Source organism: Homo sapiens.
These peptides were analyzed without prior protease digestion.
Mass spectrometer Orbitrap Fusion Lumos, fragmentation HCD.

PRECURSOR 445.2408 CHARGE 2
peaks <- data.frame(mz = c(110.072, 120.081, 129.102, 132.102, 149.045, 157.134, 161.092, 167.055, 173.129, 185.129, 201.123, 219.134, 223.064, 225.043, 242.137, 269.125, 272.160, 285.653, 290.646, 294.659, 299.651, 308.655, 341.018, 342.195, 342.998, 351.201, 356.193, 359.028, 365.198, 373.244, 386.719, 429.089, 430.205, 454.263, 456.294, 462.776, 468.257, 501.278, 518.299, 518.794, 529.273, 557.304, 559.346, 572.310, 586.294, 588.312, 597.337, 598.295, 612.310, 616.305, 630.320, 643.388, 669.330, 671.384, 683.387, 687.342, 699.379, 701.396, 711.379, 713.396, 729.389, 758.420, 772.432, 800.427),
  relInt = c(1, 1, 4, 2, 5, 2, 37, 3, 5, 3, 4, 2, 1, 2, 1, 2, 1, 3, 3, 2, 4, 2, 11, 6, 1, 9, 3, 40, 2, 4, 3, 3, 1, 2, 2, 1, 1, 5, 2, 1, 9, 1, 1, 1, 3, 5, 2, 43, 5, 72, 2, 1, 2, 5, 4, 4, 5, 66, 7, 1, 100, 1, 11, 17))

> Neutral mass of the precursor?
A neutral mass of 888.467 Da follows from (m/z − 1.00728) × 2.

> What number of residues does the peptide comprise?
The peptide has 9 residues.

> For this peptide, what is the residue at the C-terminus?
Alanine, A.

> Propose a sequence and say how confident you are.
ERSGVSLAA
Confidence: near certain

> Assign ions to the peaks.
internal LA-CO 157.134
y(2) 161.092
internal SL-CO 173.129
internal LA 185.129
internal SL 201.123
b(2)-NH3 269.125
internal SLA 272.160
b(6)-H2O++ 299.651
b(6)++ 308.655
b(7)-H2O++ 356.193
b(7)++ 365.198
b(4) 430.205
a(5) 501.278
b(5) 529.273
a(6) 588.312
b(6)-H2O 598.295
b(6) 616.305
a(7) 701.396
b(7)-H2O 711.379
b(7) 729.389
a(8) 772.432
b(8) 800.427